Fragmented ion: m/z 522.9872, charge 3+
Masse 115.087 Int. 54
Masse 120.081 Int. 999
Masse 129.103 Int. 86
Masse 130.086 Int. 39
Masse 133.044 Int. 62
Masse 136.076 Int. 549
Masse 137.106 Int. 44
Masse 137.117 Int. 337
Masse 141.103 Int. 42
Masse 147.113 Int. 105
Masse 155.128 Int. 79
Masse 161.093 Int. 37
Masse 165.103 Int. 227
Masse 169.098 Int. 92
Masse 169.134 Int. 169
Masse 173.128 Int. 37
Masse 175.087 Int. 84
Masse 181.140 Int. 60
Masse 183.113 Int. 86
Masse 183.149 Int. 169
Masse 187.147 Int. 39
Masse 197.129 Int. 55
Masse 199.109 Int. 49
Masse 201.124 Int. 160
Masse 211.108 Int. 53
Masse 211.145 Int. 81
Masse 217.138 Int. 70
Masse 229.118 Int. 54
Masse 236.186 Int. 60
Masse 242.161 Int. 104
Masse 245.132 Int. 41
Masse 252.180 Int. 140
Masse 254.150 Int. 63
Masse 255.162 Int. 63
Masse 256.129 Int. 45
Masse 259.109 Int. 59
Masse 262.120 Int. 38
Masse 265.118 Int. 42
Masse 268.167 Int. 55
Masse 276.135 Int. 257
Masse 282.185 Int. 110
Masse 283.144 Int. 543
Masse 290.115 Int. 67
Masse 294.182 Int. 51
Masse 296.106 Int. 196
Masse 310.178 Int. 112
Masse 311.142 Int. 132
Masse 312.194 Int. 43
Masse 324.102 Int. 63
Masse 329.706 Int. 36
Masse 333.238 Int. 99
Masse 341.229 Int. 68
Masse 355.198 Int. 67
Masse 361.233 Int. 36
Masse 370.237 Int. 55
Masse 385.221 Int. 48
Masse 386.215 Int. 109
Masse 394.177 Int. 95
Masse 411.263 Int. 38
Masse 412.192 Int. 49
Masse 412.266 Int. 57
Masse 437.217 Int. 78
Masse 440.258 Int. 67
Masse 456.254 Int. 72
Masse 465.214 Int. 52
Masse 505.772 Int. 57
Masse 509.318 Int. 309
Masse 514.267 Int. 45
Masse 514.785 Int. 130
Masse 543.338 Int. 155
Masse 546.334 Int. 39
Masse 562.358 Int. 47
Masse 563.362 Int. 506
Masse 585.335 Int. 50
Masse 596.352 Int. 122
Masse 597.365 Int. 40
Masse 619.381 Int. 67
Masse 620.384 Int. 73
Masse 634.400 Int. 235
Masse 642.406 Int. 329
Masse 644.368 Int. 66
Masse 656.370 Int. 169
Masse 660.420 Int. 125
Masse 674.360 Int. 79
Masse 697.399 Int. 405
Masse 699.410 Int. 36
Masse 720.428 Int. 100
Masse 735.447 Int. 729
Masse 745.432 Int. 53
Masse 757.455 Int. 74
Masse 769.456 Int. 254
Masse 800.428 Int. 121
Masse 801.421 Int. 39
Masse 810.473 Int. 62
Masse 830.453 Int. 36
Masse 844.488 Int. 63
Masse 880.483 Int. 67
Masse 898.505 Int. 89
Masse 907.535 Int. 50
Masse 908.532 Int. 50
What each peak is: 137.12 y1-H2O | 155.13 y1 | 201.12 a2 | 211.11 b2-H2O | 229.12 b2 | 242.16 y2 | 255.16 y5^2 | 256.13 int SPA | 268.17 int PAV | 294.18 int PVP | 310.18 b3-H2O | 312.19 int PIT | 333.24 int VK[Label:13C(6)15N(2)]P | 341.23 y3 | 355.20 int SPAV | 370.24 b7-H2O^2 | 411.26 int VPIT | 412.27 y4 | 509.32 y5 | 543.34 b5-H2O | 596.35 y6 | 620.38 y12^2 | 642.41 b6-H2O | 660.42 b6 | 697.40 y7 | 810.47 y8 | 907.54 y9 | 908.53 y9 13C
Best match: EVVK[Label:13C(6)15N(2)]PVPITSPAVSK[Label:13C(6)15N(2)] - almost certain, 99%
Modified residues: a heavy SILAC label on K4 and a heavy SILAC label on K15
Molecular formula: C59[13C]12H123N13[15N]4O21
Cleavages seen: 11 of 14
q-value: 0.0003
Source protein: PDZ and LIM domain protein 5 (PDLIM5, Q96HC4)
Protein positions: 102-116
Precursor neutral mass: 1565.940 Da
Order not fixed by the main ion series: E1-V2, K4-V6

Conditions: The material is from Homo sapiens. The sample: strain: MKN-74; material: cells; health: stomach cancer; fraction: fraction 7. Protein cleavage by trypsin. Fragment spectra were generated by HCD and measured on Q Exactive.